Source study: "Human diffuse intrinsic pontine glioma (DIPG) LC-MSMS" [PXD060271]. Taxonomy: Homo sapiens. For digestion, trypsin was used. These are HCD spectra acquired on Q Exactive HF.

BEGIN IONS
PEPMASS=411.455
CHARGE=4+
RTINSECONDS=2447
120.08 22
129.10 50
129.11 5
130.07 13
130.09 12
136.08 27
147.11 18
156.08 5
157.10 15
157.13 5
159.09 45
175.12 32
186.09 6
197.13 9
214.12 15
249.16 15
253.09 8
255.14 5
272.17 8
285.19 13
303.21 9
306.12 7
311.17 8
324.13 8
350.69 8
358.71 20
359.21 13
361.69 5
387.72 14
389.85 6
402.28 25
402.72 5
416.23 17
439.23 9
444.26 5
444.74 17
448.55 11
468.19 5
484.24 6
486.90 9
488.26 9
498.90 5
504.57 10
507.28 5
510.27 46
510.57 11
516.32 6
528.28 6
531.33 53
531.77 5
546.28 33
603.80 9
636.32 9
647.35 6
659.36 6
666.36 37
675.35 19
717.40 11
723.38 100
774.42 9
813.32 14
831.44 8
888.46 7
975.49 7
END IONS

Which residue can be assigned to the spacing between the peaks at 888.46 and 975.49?
Subtraction gives 87.03, which matches the residue mass of serine (S) (87.03).

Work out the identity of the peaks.
175.12 y1+ +R | 303.21 y2+ +K | 402.28 y3+ +V | 531.33 y4+ +E | 717.40 y5+ +W | 359.21 y5++ | 774.42 y6+ +G | 387.72 y6++ | 831.44 y7+ +G | 416.23 y7++ | 888.46 y8+ +G | 444.74 y8++ | 975.49 y9+ +S | 488.26 y9++ | 531.77 y10++ +S | 603.80 y12++ +GS | 448.55 y13+++ +H | 486.90 y14+++ +D | 510.57 y15+++ +A | 350.69 y5-NH3++ | 157.13 a2+ | 324.13 ADH internal | 129.11 immonium R | 159.09 immonium W

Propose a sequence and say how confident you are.
LADHGSSSGGGWEVKR
Conf.: high, 99%
Could also be: nothing close

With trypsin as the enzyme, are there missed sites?
1, C-terminal to K15.

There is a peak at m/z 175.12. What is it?
Assignment for m/z 175.12: y1+, i.e. the last residue (R), charge 1+.

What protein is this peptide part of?
Isoform 5 of RNA-binding protein 10 (RBM10, P98175-5), residues 33 to 48.